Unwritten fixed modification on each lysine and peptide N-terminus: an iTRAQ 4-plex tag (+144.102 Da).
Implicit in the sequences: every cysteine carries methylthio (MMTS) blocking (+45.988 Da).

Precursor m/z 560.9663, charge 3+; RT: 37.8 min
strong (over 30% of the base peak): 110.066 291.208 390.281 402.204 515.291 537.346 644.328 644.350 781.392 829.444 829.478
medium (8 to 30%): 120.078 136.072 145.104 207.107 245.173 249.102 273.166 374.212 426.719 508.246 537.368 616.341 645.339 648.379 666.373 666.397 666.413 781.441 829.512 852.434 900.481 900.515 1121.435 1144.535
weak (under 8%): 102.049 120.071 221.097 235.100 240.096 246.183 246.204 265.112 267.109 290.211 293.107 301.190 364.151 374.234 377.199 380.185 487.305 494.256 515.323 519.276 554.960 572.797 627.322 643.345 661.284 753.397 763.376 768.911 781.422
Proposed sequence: QEIEHAYEFVK
Certainty: very high, 99%
Modifications: only the fixed ones | Chemical formula: C72[13C]6H117N17[15N]2O22 | Monoisotopic mass: 1679.8763 Da | Intensity explained: 57% | Bonds covered: 10 of 10 | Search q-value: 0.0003 | Observed mass: 1679.877 Da | Order not shown by the fragments: none
Interpreted peaks: {"291.208": "y1", "390.281": "y2", "537.346": "y3", "666.397": "y4", "829.444": "y5", "900.481": "y6", "519.276": "y7^2", "273.166": "b1", "402.204": "b2", "515.291": "b3", "644.328": "b4", "781.392": "b5", "852.434": "b6", "426.719": "b6^2", "508.246": "b7^2", "1144.535": "b8", "648.379": "y4-H2O", "627.322": "b4-NH3", "763.376": "b5-H2O", "245.173": "a1", "374.212": "a2", "487.305": "a3", "616.341": "a4", "753.397": "a5", "554.960": "precursor-H2O^3", "267.109": "internal EH", "120.078": "imm(F)", "136.072": "imm(Y)"}

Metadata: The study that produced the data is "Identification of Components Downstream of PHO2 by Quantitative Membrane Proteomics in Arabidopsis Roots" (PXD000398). Organism: Arabidopsis thaliana. Sample details: material: root; fraction: SCX fraction 48. Proteins were proteolysed with trypsin. Instrument for these spectra: TripleTOF 5600.